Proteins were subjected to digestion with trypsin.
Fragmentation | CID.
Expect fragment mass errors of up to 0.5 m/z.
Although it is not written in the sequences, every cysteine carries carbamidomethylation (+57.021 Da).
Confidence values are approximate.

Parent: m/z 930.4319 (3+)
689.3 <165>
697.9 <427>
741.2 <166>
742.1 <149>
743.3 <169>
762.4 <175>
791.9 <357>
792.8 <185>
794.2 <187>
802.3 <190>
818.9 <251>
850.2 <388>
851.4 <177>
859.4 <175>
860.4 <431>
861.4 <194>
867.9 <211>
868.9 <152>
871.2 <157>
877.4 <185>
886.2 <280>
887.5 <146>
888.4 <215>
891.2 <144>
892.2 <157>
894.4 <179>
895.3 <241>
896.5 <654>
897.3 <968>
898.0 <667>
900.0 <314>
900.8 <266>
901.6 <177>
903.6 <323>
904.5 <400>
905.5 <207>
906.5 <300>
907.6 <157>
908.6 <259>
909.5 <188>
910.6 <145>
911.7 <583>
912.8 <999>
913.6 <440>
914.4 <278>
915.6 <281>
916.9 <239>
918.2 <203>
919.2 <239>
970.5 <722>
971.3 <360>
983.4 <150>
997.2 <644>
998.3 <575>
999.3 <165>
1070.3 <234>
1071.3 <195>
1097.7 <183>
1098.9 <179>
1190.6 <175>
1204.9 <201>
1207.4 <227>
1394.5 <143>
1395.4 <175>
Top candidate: FEGQCEVFPITSPNISSDWDGIYK
Reliability: very likely, 90%
Runners-up: none close
Modifications: only the fixed ones; Chemical formula: C126H181N29O41S; Bonds covered: 7 of 23; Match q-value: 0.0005; Observed mass: 2788.274 Da
Identified fragments: y12^2+ (697.9) | y13^2+ (741.2) | y14^2+ (791.9) | b7 (850.2) | b15^2+ (860.4) | y16^2+ (897.3) | b16^2+ (903.6) | y17^2+ (970.5) | y8 (983.4) | b8 (997.2) | y9 (1070.3) | y9 13C (1071.3) | b10 (1207.4) | y12 (1394.5) | b12 (1395.4)